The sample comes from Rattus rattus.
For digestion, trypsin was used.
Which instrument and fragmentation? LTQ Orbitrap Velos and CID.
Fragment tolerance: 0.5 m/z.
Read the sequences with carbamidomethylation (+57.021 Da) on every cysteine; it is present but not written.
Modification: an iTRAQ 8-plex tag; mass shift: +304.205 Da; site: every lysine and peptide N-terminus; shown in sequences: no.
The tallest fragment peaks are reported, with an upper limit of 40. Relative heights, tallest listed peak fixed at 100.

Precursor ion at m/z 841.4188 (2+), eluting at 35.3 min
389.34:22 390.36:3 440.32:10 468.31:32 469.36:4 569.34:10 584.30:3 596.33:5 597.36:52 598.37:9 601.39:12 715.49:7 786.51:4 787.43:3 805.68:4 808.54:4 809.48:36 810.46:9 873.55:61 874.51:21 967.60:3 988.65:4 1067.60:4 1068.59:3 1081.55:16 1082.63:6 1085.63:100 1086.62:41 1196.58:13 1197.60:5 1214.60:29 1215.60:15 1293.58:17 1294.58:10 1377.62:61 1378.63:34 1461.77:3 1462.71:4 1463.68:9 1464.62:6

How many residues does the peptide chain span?
Peptide length = 12 residues.

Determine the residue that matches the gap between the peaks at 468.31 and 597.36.
Difference 129.05, in line with glutamate (E) (residue mass 129.04).

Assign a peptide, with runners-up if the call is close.
YEPDSANPDTLR
Match probability: 0.99

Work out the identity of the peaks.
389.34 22 y3
390.36 3 y3 iso1
440.32 10 a1
468.31 32 b1
469.36 4 b1 iso1
569.34 10 a2
584.30 3 y5-NH3
596.33 5 ?
597.36 52 b2
598.37 9 b2 iso1
601.39 12 y5
715.49 7 y6
786.51 4 y7
787.43 3 y7 iso1
805.68 4 ?
808.54 4 ?
809.48 36 b4
810.46 9 b4 iso1
873.55 61 y8
874.51 21 y8 iso1
967.60 3 b6
988.65 4 y9
1067.60 4 y10-H2O
1068.59 3 ?
1081.55 16 b7
1082.63 6 b7 iso1
1085.63 100 y10
1086.62 41 y10 iso1
1196.58 13 y11-H2O
1197.60 5 ?
1214.60 29 y11
1215.60 15 y11 iso1
1293.58 17 b9
1294.58 10 b9 iso1
1377.62 61 b10-NH3
1378.63 34 b10-NH3 iso1
1461.77 3 ?
1462.71 4 ?
1463.68 9 ?
1464.62 6 ?

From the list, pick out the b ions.
b1, b2, b4, b6, b7 and b9.